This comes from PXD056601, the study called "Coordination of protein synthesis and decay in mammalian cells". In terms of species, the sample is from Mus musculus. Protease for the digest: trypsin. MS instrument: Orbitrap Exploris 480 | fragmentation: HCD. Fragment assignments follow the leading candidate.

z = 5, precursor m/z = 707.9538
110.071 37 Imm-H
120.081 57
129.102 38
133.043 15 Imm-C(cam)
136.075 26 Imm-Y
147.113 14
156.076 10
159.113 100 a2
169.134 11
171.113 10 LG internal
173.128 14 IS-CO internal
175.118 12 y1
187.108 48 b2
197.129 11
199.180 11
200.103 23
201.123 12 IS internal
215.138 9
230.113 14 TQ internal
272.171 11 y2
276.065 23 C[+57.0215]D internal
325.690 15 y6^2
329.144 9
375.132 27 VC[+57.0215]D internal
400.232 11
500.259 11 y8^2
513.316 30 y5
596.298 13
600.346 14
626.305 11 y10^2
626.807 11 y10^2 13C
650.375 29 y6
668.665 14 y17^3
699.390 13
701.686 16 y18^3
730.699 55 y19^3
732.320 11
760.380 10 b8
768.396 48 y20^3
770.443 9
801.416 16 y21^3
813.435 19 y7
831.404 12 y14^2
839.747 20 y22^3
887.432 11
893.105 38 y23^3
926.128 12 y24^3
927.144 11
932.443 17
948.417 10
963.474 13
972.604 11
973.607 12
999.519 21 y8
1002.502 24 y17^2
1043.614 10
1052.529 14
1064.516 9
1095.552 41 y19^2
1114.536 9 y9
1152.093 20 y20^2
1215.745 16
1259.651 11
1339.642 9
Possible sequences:
  SVLGSSTQVC[+57.0215]DVISVGERPLAEHDWYHGAIPR (0.99)
Theoretical neutral mass: 3534.7314 Da | Share of listed intensity explained: 67% | Bond coverage: 18 of 31 | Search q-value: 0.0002 | Taxon: Mus musculus | Neutral mass: 3534.733 Da